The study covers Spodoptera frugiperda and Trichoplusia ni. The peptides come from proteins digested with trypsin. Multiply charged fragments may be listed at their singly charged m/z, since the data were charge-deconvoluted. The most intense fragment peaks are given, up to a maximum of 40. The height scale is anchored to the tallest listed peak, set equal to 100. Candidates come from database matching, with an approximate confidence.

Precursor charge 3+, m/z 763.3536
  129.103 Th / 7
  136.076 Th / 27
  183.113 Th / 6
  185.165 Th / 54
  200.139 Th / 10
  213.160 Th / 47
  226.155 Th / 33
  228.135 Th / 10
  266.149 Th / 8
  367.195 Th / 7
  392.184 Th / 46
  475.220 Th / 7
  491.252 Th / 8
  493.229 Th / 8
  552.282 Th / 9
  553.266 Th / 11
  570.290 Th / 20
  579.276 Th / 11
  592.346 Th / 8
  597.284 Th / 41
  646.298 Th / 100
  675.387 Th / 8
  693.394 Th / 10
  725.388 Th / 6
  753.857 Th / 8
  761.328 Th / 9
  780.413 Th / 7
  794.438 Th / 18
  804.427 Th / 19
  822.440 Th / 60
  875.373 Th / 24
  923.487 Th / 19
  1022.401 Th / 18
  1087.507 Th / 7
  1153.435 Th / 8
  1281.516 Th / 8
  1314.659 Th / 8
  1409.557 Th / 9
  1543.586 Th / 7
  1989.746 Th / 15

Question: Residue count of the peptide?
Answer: A total of 19 residues.

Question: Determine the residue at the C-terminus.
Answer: R (arginine).

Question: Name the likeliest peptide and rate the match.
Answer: QVLDNPLVQQMM[Oxidation]NDPENMR - 98%

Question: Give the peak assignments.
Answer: 200.139 a2; 228.135 b2; 552.282 b5-H2O; 553.266 b5-NH3; 570.290 b5; 646.298 y5; 761.328 y6; 780.413 b7; 875.373 y7; 1022.401 y8; 1153.435 y9; 1281.516 y10; 1409.557 y11

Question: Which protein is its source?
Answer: Ubiquilin-4 (LOC118273975, A0A9R0DBW1, Spodoptera frugiperda), residues 145 to 163 (not unique: other genes encoding it, 2).